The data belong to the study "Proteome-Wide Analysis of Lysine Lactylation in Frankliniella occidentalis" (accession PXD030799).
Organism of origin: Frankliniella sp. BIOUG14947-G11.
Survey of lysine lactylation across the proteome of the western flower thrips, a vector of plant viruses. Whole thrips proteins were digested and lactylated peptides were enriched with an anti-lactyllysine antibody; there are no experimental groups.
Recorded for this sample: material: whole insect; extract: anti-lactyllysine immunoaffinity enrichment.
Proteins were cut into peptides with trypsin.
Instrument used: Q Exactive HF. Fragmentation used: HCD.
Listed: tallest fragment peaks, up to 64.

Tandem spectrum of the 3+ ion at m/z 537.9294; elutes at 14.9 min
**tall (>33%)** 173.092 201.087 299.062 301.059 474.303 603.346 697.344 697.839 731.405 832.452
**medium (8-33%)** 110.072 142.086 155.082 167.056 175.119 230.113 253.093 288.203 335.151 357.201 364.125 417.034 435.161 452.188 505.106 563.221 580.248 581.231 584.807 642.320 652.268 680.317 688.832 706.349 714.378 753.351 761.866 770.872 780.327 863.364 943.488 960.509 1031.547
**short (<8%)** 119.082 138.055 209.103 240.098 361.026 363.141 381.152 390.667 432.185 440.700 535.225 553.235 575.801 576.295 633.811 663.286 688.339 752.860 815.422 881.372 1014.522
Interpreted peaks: [(175.119, "y(1)"), (288.203, "y(2)"), (474.303, "y(3)"), (603.346, "y(4)"), (731.405, "y(5)"), (832.452, "y(6)"), (960.509, "y(7)"), (1031.547, "y(8)"), (584.807, "y(9)^2"), (642.320, "y(10)^2"), (706.349, "y(11)^2"), (770.872, "y(12)^2"), (201.087, "b(2)"), (581.231, "b(5)"), (652.268, "b(6)"), (780.327, "b(7)"), (390.667, "b(7)^2"), (881.372, "b(8)"), (714.378, "y(5)-NH3"), (357.201, "y(5)-H2O^2"), (815.422, "y(6)-NH3"), (943.488, "y(7)-NH3"), (1014.522, "y(8)-NH3"), (575.801, "y(9)-H2O^2"), (576.295, "y(9)-NH3^2"), (633.811, "y(10)-NH3^2"), (697.344, "y(11)-H2O^2"), (697.839, "y(11)-NH3^2"), (761.866, "y(12)-H2O^2"), (563.221, "b(5)-H2O"), (863.364, "b(8)-H2O"), (432.185, "b(8)-H2O^2"), (173.092, "a(2)"), (553.235, "a(5)"), (209.103, "int HA"), (230.113, "int QT"), (253.093, "int DH"), (381.152, "int QDH"), (452.188, "int QDHA"), (110.072, "imm(H)")]
Proposed sequence: AEQDHAQTQEK(+58.01)LR (confidence 75%)